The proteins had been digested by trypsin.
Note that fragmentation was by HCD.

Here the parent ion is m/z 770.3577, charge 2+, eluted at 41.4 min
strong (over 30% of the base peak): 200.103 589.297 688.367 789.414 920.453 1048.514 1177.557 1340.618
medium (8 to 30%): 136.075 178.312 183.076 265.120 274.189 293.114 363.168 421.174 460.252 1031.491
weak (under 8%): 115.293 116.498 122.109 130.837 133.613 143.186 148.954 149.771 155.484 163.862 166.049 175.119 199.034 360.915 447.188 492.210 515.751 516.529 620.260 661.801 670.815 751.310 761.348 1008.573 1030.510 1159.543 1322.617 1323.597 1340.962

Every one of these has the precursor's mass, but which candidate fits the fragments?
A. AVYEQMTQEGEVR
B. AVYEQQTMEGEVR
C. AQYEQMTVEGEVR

Answer: C, AQYEQMTVEGEVR.

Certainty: 99%
Peak annotations:
- y11, 1340.618
- y8, 920.453
- y7, 789.414
- y9, 1048.514
- b2, 200.103
- y10, 1177.557
- y5, 589.297
- y6, 688.367
- b2-NH3, 183.076
- y4, 460.252
- b3, 363.168
- YE internal, 293.114
- QYE internal, 421.174
- y2, 274.189
- y9-NH3, 1031.491
- Imm-Y, 136.075
- YE-CO internal, 265.120
- y9-H2O, 1030.510
- y11-NH3, 1323.597
- y11-H2O++, 661.801
- b4, 492.210
- y1, 175.119
- y10-H2O, 1159.543
- y11++, 670.815
- b6, 751.310
- y11-H2O, 1322.617
- y9-H2O++, 515.751
- prec-H2O++, 761.348